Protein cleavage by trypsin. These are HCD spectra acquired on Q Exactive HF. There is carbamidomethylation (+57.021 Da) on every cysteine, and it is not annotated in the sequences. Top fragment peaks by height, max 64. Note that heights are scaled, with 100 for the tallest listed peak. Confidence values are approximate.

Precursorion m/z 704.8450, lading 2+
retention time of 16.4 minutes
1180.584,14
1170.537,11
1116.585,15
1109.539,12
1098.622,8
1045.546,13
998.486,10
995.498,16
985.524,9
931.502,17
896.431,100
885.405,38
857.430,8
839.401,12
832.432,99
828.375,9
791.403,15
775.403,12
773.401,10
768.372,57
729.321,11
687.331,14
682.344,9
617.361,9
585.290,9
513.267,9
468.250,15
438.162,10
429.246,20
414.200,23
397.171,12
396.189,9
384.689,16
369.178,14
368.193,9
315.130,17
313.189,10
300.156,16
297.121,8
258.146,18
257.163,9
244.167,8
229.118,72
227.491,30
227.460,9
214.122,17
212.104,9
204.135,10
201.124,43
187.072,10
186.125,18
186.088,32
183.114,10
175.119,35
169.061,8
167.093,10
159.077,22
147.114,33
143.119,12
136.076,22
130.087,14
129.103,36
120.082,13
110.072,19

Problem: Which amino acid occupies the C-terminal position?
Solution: Arginine [R].

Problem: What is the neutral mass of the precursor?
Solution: That works out to 1407.675 Da: (m/z − 1.00728) × 2.

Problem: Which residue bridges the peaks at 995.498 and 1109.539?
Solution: A difference of 114.041 is observed; it matches asparagine (N), residue mass 114.043.

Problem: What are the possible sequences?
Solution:
* VEANVGAPM(ox)VSYR	99%

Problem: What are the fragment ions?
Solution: 175.12: y1, 768.37: y6, 384.69: y6 2+, 839.40: y7, 896.43: y8, 995.50: y9, 1109.54: y10, 1180.58: y11, 229.12: b2, 300.16: b3, 414.20: b4, 513.27: b5, 885.41: b9, 832.43: y8-CH4SO, 931.50: y9-CH4SO, 1045.55: y10-CH4SO, 1116.59: y11-CH4SO, 396.19: b4-H2O, 397.17: b4-NH3, 201.12: a2, 186.09: int. AN, 297.12: int. EAN-H2O, 315.13: int. EAN, 136.08: imm. Y

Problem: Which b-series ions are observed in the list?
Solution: b2, b3, b4, b5 and b9.

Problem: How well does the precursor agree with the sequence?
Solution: Compared with the calculated m/z (704.8481), the error amounts to -4.4 ppm.

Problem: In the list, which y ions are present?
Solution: y1, y6, y7, y8, y9, y10 and y11.

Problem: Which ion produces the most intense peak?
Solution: Identity of m/z 896.431: y8 - the last 8 residues (GAPMVSYR), charge 1+.